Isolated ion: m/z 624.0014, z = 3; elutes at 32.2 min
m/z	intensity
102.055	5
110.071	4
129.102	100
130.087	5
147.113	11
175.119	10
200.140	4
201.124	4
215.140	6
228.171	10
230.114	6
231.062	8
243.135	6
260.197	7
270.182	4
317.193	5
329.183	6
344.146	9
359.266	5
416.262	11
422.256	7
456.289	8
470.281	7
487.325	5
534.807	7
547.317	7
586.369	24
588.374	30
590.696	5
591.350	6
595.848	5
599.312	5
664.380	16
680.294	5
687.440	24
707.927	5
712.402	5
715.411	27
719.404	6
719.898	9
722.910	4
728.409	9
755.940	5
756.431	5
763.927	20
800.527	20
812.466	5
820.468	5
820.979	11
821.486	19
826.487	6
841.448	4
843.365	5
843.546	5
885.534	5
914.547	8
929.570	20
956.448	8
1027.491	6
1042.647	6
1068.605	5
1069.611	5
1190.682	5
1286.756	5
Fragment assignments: immonium E 102.055; immonium H 110.071; y_1 175.119; b_2 231.062; int(GIV) 270.182; y_3 317.193; int(AKE) 329.183; b_3 344.146; y_4 416.262; y_8^2 422.256; y_15^3 547.317; y_6 586.369; y_11^2 595.848; y_12^2 664.380; b_6 680.294; y_7 715.411; y_13-H2O^2 719.404; y_13-NH3^2 719.898; y_13^2 728.409; y_14^2 763.927; y_15^2 820.468; y_8-NH3 826.487; b_7 843.365; y_9 914.547; b_8 956.448; b_9 1027.491; y_11 1190.682
Likeliest peptide: DDLAQHYLAKEGIVAAR, probability 99%
Modifications: none | Elemental formula: C82H132N24O26 | Calculated mass: 1868.9745 Da | Matched intensity: 38% | Cleavages seen: 13 of 16 | Termini: one end was not made by the enzyme | Residues whose order the peaks leave open: G12-I13

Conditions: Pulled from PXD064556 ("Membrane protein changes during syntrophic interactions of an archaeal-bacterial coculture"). The study's record names Nitratidesulfovibrio vulgaris str. Hildenborough and Methanococcus maripaludis S2. Sample details: treatment: monoculture; material: whole cells; medium: CCMA medium, anaerobic, 37 °C; time: stationary phase. The digestion used trypsin. The measurements used Orbitrap Exploris 480 as the mass spectrometer and HCD for fragmentation.